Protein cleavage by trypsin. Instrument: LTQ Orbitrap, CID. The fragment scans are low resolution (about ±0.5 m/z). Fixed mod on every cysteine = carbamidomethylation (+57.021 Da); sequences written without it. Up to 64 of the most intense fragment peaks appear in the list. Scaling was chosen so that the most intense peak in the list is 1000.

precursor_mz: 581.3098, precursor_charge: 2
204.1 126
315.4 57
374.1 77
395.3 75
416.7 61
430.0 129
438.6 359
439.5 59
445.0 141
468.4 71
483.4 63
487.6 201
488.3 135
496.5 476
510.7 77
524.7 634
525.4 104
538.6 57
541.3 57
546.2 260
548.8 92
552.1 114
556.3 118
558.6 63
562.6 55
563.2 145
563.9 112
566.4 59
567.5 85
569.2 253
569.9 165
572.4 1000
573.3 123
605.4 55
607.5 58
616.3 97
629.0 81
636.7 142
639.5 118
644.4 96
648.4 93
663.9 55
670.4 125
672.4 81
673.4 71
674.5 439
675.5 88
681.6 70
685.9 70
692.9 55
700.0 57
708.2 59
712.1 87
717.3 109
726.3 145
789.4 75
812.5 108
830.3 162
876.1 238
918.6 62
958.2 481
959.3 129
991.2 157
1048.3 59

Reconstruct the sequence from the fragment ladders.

Precursor record: m/z 581.3098 | charge 2+ | neutral mass 1160.605 Da.

From the C-terminus, the y series, with water plus one proton (19.018) as its origin:
y2 204.1: +185.1 = a gap (could be A + N, or G + K/Q, in either order)
y4 445.0: +240.9 = a gap (could be K/Q + L/I, in either order)
y5 546.2: +101.2 = T
y6 674.5: +128.3 = K/Q
y7 789.4: +114.9 = D
y9 991.2: +201.8 = a gap (could be A + M, or D + S, or T + T, in either order)
y10 1048.3: +57.1 = G
The whole peptide (MH+) lies 113.3 above the last y ion, matching L/I

b series, N-terminal end first, starting from the mass of a proton (1.007):
b? 616.3: +615.3 = a stretch of undetermined residues
b? 717.3: +101.0 = T
b? 830.3: +113.0 = L/I
b? 958.2: +127.9 = K/Q
Going from the last b ion to the whole peptide (MH+ minus water): 185.4 = a gap (could be A + N, or G + K/Q, in either order)

Combined: LG(201.8 Da)D(K/Q)TL(K/Q)(185.1 Da). These steps give only the mass of each gap. Mass does not tell L from I, so L stands for either.

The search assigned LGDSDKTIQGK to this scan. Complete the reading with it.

201.8 Da is DS, whose residues add up to 202.059.
185.1 Da is GK, whose residues add up to 185.116.
The whole peptide comes to 1160.604 Da, against 1160.605 measured.

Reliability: firm, 99%
Explained peaks: {"204.1": "y2", "395.3": "y7 2+", "438.6": "y8 2+", "445.0": "y4", "496.5": "y9 2+", "524.7": "y10 2+", "546.2": "y5", "572.4": "p-H2O 2+", "616.3": "b6", "674.5": "y6", "675.5": "y6 isotope", "717.3": "b7", "789.4": "y7", "830.3": "b8", "958.2": "b9", "959.3": "b9 isotope", "991.2": "y9", "1048.3": "y10"}